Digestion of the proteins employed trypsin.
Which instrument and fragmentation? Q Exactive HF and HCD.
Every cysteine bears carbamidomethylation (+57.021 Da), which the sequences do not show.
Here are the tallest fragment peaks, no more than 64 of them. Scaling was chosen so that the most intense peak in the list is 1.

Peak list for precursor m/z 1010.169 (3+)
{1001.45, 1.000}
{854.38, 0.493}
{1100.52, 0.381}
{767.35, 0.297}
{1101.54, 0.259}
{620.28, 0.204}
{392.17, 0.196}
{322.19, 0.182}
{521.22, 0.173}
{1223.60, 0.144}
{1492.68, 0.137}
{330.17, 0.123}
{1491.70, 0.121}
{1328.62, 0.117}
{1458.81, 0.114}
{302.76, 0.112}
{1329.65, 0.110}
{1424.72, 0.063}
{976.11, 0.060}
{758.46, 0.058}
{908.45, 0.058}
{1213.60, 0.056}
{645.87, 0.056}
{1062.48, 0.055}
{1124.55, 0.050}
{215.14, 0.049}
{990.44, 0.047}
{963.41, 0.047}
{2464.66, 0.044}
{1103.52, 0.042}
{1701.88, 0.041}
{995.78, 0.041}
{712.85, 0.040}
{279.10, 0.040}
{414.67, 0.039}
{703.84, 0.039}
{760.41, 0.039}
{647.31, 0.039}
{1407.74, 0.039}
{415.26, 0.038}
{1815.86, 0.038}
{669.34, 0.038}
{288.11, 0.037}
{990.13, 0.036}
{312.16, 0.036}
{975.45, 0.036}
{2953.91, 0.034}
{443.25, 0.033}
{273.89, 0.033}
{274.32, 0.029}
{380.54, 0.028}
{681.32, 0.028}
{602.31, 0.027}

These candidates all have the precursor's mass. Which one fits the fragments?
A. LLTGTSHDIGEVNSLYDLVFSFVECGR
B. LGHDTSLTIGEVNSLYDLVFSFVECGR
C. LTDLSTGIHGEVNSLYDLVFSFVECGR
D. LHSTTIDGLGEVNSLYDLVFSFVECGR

Option: C; peptide: LTDLSTGIHGEVNSLYDLVFSFVECGR.

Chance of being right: 90%
Ions assigned:
215.14  b2
279.10  internal YD
312.16  b3-H2O
330.17  b3
392.17  y3
415.26  a4
443.25  b4
521.22  y4
620.28  y5
669.34  b13²⁺
703.84  b14-H2O²⁺
712.85  b14²⁺
767.35  y6
854.38  y7
908.45  b17²⁺
1001.45  y8
1100.52  y9
1124.55  b11
1213.60  y10
1223.60  b12
1328.62  y11
1424.72  b14
1491.70  y12
1815.86  b17